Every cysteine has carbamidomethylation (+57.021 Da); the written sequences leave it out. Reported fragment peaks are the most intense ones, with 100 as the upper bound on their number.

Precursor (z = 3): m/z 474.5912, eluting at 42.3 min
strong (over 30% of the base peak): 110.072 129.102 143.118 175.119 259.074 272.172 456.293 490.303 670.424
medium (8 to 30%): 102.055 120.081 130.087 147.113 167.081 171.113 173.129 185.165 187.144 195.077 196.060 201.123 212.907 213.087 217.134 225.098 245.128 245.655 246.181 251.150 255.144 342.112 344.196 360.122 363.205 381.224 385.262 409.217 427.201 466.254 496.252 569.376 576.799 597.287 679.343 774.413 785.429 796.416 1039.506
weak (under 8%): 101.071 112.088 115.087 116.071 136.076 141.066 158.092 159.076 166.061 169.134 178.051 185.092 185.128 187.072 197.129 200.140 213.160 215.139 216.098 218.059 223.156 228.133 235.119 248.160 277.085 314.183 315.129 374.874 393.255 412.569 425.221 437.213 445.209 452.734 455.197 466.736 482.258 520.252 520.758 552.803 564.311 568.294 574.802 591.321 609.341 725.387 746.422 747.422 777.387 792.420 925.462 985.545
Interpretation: VAVLNEAKDSFTK
ID confidence: high, 90%
Molecular formula: C63H104N16O21
Theoretical neutral mass: 1420.7562 Da
Precursor mass error: -3.1 ppm
Intensity explained: 18%
Bond coverage: 10 of 12
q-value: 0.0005
Measured neutral mass: 1420.752 Da
Residues the ladder does not order: V1-A2, S10-F11
Peak identities: 102.06 -> imm. E; 116.07 -> y2-NH3++; 120.08 -> imm. F; 129.10 -> y1-H2O+; 130.09 -> y1-NH3+; 143.12 -> a2+; 147.11 -> y1+; 171.11 -> b2+; 248.16 -> y2+; 482.26 -> y4+; 520.25 -> y9++; 520.76 -> y9++ isotope; 576.80 -> y10++; 597.29 -> y5+; 725.39 -> y6+; 796.42 -> y7+; 925.46 -> y8+; 1039.51 -> y9+
Apparently also in the isolation window: RIDIFER (2+), giving 175.12 -> y1+; 564.31 -> y4+; 679.34 -> y5+; 774.41 -> b6+; 792.42 -> y6+

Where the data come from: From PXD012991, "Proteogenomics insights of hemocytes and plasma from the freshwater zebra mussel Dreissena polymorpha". The biological material was derived from Dreissena polymorpha. Digested with trypsin. What were the spectra measured on? Q Exactive.